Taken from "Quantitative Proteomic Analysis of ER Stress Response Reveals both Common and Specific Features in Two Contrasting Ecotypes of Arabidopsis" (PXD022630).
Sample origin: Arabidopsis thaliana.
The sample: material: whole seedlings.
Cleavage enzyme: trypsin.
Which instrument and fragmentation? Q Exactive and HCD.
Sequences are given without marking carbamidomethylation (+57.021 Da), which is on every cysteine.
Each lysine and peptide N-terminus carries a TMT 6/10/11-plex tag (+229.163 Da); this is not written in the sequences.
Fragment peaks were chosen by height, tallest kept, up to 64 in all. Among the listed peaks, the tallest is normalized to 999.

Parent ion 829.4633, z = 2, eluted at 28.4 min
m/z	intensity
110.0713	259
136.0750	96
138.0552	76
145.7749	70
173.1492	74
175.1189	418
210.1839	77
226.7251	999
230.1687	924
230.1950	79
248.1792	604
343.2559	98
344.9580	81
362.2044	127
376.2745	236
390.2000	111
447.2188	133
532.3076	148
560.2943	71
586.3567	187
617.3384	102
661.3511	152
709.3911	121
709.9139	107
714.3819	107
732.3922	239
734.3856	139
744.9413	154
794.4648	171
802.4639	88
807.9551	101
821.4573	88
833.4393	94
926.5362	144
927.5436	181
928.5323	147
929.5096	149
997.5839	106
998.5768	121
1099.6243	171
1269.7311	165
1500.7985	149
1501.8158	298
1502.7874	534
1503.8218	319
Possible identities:
* CGLTAPVLNTGIGR	secure
Modifications: only the fixed ones; Chemical formula: C68[13C]4H125N20[15N]O21S; Calculated mass: 1656.9184 Da; Mass error: -3.8 ppm; Matched intensity: 34%; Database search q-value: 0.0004; Observed mass: 1656.912 Da; Order not fixed by the main ion series: P6-V7, N9-G13
Peaks accounted for:
110.0713	259	unassigned
136.0750	96	unassigned
138.0552	76	unassigned
145.7749	70	unassigned
173.1492	74	unassigned
175.1189	418	y1
210.1839	77	unassigned
226.7251	999	unassigned
230.1687	924	intact tag
230.1950	79	unassigned
248.1792	604	unassigned
343.2559	98	unassigned
344.9580	81	unassigned
362.2044	127	a1
376.2745	236	unassigned
390.2000	111	b1
447.2188	133	b2
532.3076	148	a3
560.2943	71	b3
586.3567	187	unassigned
617.3384	102	y6
661.3511	152	b4
709.3911	121	unassigned
709.9139	107	unassigned
714.3819	107	b5-18
732.3922	239	b5
734.3856	139	unassigned
744.9413	154	unassigned
794.4648	171	unassigned
802.4639	88	unassigned
807.9551	101	unassigned
821.4573	88	unassigned
833.4393	94	unassigned
926.5362	144	y9
927.5436	181	unassigned
928.5323	147	b7
929.5096	149	unassigned
997.5839	106	y10
998.5768	121	y10 M+1
1099.6243	171	unassigned
1269.7311	165	unassigned
1500.7985	149	unassigned
1501.8158	298	unassigned
1502.7874	534	unassigned
1503.8218	319	unassigned